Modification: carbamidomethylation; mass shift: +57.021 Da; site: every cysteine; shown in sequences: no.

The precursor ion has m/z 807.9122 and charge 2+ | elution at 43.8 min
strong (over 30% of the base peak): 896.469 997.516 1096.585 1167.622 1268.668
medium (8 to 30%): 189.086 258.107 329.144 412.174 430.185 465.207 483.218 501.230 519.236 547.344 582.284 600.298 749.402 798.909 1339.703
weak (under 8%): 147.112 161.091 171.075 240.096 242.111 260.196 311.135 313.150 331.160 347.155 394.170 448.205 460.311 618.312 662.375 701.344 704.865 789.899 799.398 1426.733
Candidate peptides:
* STSATAVTFSDSSLLK 99%
Mods: none
Elemental formula: C69H115N17O27
Calculated monoisotopic mass: 1613.8148 Da
Error: -3.1 ppm
Matched intensity: 85%
Bond coverage: 13 of 15
Residues whose order the peaks leave open: S1-T2, S13-L14
Peak assignments:
- y1, 147.112
- y2, 260.196
- y4, 460.311
- y5, 547.344
- y6, 662.375
- y7, 749.402
- y8, 896.469
- y9, 997.516
- y10, 1096.585
- y11, 1167.622
- y12, 1268.668
- y13, 1339.703
- y14, 1426.733
- b2, 189.086
- b4, 347.155
- b5, 448.205
- b6, 519.236
- b7, 618.312
- y14-H2O++, 704.865
- b2-H2O, 171.075
- b3-H2O, 258.107
- b4-H2O, 329.144
- b6-H2O, 501.230
- b7-H2O, 600.298
- b8-H2O, 701.344
- a2, 161.091
- precursor-H2O++, 798.909
- precursor-NH3++, 799.398
- internal-SATA, 331.160

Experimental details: Sample conditions: run type: standard. Spectra were acquired by HCD fragmentation. Source: synthetic peptides.